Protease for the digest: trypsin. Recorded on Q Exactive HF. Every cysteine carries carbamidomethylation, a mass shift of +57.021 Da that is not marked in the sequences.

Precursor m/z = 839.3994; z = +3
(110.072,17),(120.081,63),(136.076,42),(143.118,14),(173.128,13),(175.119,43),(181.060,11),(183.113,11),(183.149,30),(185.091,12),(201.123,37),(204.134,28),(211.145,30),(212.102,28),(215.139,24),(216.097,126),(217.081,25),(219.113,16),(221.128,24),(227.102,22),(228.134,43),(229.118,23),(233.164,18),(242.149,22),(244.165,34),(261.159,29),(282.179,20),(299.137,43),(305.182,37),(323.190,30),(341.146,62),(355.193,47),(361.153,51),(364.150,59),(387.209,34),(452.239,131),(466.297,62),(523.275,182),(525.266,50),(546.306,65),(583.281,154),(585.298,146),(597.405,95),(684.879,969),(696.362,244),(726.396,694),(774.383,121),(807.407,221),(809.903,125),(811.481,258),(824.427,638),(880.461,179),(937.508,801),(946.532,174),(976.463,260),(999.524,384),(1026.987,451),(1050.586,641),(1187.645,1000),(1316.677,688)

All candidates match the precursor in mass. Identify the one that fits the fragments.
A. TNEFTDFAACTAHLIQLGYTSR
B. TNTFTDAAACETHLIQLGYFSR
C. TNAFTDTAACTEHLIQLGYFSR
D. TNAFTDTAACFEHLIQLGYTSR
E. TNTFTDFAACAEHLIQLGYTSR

E = TNTFTDFAACAEHLIQLGYTSR.

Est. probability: 0.99
Assigned peaks: y1 at 175.12, y5 at 583.28, y6 at 696.36, y7 at 824.43, y8 at 937.51, y9 at 1050.59, y10 at 1187.65, y11 at 1316.68, y13^2 at 774.38, y14^2 at 809.90, y17^2 at 976.46, y18^2 at 1026.99, b2 at 216.10, y7-17 at 807.41, b3-18 at 299.14, internal-TD at 217.08, internal-FA at 219.11, internal-IQ at 242.15, internal-FTD at 364.15, imm. H at 110.07, imm. F at 120.08, imm. Y at 136.08